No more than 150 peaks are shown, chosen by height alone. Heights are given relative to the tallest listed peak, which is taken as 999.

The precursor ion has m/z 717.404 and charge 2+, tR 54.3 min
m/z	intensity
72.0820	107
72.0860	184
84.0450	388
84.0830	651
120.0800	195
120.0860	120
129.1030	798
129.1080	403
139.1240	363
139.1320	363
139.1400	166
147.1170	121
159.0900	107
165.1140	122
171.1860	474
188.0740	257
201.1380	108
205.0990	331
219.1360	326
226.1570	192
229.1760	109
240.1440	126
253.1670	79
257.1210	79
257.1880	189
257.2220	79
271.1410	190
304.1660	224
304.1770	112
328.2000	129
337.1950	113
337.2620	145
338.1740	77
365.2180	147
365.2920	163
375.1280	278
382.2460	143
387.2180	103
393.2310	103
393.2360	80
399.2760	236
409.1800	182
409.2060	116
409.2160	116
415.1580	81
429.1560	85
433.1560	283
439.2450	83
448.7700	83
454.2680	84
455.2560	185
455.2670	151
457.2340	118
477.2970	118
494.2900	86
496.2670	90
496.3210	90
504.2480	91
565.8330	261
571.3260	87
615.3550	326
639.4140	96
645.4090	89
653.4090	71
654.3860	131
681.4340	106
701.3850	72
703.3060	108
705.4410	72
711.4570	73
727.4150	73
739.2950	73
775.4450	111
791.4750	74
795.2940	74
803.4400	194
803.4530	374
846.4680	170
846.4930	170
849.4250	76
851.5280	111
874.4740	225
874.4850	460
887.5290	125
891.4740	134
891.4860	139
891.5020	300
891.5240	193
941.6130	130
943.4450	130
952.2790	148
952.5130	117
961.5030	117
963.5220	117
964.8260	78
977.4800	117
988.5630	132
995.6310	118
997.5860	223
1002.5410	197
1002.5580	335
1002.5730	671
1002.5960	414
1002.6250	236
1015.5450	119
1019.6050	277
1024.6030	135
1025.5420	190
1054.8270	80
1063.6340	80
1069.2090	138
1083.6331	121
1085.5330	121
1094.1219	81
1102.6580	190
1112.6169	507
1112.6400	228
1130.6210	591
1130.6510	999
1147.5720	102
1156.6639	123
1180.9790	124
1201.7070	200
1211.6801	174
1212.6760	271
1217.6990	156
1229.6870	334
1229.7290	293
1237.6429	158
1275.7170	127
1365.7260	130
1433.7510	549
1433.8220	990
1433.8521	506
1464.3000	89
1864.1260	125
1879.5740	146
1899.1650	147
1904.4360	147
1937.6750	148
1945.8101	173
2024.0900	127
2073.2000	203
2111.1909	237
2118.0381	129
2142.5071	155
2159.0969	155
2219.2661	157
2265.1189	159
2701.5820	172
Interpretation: SELGRFLAKQVW
Chance of being right: 99%
PTMs: none
Chemical formula: C67H104N18O17
Matched intensity: 20%
Bond coverage: 7 of 11
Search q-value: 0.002
Protein: Midasin (MDN1, Q9NU22)
Residues: 25-36
Organism: Homo sapiens
Order not fixed by the main ion series: S1-E2, L3-R5, F6-L7
Peak annotations: V immonium 72.08; E-H2O immonium 84.05; F immonium 120.08; W immonium 159.09; y1 205.10; y2 304.17; b11++ 615.36; y6-NH3 727.42; a7 775.45; b7 803.44; b8 874.47; y7-NH3 874.49; y7 891.50; b9 1002.57; b10-H2O 1112.62; b10 1130.62; a11 1201.71; b11-H2O 1211.68; b11-NH3 1212.68; y10 1217.70; b11 1229.69

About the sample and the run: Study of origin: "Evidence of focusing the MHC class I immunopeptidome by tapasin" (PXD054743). Organism: Homo sapiens. Sample details: strain: LCL 721.220; material: B-lymphoblast cell line; genotype: HLA-B*44:02 with tapasin; extract: MHC class I immunoaffinity purified peptides, acid eluted; fraction: 5. No protease was added before measurement. Acquired on TripleTOF 5600.